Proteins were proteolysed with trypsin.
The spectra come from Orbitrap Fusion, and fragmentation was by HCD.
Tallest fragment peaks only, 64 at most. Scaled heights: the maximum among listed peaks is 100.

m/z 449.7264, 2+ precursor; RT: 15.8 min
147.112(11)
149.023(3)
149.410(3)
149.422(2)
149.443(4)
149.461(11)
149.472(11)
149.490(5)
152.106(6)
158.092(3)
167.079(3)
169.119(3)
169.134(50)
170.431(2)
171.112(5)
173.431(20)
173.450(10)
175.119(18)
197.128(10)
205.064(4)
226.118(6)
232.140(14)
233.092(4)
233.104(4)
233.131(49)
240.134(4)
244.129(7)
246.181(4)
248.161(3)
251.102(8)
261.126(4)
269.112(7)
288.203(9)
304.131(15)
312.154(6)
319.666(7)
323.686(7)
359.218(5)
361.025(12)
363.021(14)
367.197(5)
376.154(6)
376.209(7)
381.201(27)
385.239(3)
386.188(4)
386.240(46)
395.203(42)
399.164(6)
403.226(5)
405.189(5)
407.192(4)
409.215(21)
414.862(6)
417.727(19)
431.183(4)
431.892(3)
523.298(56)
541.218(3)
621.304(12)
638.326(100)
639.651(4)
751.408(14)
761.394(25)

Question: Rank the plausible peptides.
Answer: M[+15.9949]IDKYGR
Match confidence: 0.99

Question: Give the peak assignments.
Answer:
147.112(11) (?)
149.023(3) (?)
149.410(3) (?)
149.422(2) (?)
149.443(4) (?)
149.461(11) (?)
149.472(11) (?)
149.490(5) (?)
152.106(6) (?)
158.092(3) (y1-NH3)
167.079(3) (?)
169.119(3) (?)
169.134(50) (?)
170.431(2) (?)
171.112(5) (?)
173.431(20) (?)
173.450(10) (?)
175.119(18) (y1)
197.128(10) (b2-CH4SO)
205.064(4) (?)
226.118(6) (?)
232.140(14) (y2)
233.092(4) (?)
233.104(4) (?)
233.131(49) (a2)
240.134(4) (?)
244.129(7) (int. DK)
246.181(4) (?)
248.161(3) (?)
251.102(8) (?)
261.126(4) (b2)
269.112(7) (?)
288.203(9) (?)
304.131(15) (?)
312.154(6) (b3-CH4SO)
319.666(7) (y5^2)
323.686(7) (?)
359.218(5) (?)
361.025(12) (?)
363.021(14) (?)
367.197(5) (?)
376.154(6) (b3)
376.209(7) (y6^2)
381.201(27) (?)
385.239(3) (?)
386.188(4) (?)
386.240(46) (?)
395.203(42) (y3)
399.164(6) (?)
403.226(5) (?)
405.189(5) (?)
407.192(4) (int. DKY)
409.215(21) (?)
414.862(6) (?)
417.727(19) (parent-CH4SO^2)
431.183(4) (?)
431.892(3) (?)
523.298(56) (y4)
541.218(3) (?)
621.304(12) (y5-NH3)
638.326(100) (y5)
639.651(4) (?)
751.408(14) (y6)
761.394(25) (?)

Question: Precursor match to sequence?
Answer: The theoretical value, m/z 449.7262, yields a relative error of +0.5 ppm.